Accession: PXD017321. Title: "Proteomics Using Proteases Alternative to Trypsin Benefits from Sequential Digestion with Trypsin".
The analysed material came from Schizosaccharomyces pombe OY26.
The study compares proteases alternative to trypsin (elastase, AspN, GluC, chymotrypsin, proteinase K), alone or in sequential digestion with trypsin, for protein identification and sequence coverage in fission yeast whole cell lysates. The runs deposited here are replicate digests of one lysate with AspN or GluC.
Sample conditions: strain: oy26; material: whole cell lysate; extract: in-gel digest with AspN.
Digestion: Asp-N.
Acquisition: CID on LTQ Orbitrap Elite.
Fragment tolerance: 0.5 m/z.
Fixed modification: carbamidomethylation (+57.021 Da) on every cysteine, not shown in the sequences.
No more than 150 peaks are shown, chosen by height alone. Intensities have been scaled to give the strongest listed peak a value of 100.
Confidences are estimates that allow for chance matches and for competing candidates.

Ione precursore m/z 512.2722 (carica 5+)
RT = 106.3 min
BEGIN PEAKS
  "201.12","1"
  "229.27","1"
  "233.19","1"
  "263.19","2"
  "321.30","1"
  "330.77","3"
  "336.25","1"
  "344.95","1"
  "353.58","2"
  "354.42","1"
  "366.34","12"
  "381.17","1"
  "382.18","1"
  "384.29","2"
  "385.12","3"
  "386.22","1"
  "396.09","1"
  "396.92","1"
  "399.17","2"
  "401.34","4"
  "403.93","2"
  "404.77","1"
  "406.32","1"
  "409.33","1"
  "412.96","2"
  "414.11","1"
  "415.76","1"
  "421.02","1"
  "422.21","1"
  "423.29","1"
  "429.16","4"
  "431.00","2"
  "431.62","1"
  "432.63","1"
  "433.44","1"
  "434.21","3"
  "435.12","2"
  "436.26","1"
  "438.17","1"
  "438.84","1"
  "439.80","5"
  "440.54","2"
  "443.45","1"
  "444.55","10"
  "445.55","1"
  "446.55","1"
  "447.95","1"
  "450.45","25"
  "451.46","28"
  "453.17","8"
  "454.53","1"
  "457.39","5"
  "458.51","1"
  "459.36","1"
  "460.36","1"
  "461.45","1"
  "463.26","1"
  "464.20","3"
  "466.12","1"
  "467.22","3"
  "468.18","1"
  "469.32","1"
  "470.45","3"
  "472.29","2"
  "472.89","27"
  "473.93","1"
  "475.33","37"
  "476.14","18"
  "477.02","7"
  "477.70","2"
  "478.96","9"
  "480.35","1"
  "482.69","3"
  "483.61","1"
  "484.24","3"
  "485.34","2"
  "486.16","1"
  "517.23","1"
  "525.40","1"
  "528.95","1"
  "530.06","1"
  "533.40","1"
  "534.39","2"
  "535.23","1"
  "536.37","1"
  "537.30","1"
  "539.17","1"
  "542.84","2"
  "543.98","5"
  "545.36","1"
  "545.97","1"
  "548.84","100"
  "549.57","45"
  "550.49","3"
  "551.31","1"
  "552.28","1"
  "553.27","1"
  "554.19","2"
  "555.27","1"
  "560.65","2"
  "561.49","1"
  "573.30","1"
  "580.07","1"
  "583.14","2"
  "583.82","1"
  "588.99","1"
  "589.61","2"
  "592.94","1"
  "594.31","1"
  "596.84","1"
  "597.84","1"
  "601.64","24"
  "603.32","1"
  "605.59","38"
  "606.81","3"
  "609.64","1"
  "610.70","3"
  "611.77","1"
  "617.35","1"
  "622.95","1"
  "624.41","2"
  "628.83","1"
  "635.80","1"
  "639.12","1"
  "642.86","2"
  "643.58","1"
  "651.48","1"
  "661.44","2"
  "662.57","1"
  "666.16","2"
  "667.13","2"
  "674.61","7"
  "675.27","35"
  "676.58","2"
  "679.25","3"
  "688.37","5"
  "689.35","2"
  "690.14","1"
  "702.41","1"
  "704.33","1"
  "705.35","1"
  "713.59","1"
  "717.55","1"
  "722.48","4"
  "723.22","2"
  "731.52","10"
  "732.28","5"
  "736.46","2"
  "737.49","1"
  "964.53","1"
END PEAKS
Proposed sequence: DLRFGVKNGVDM[+15.9949]IFASFIRRAE
Certainty: 99%
Modifications: oxidation on M12
Mass error: -1.0 ppm
Matched intensity: 47%
Bonds covered: 7 of 21
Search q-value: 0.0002
Source protein: Pyruvate kinase (pyk1, Q10208)
Location: 205-226
Observed mass: 2556.325 Da
Stretches of unproven order: D1-R3, F4-V6, K7-V10, A15-E22
Ion assignments: 475.33 [y8^2]; 548.84 [y9^2]; 605.59 [y10^2]; 453.17 [y11^3]; 736.46 [y12^2]; 385.12 [b3]; 688.37 [b6]; 601.64 [b11^2]; 675.27 [b12^2]; 450.45 [b12^3]; 731.52 [b13^2]; 444.55 [b12-18^3 or b12-17^3]; 386.22 [b3 isotope]; 689.35 [b6 isotope]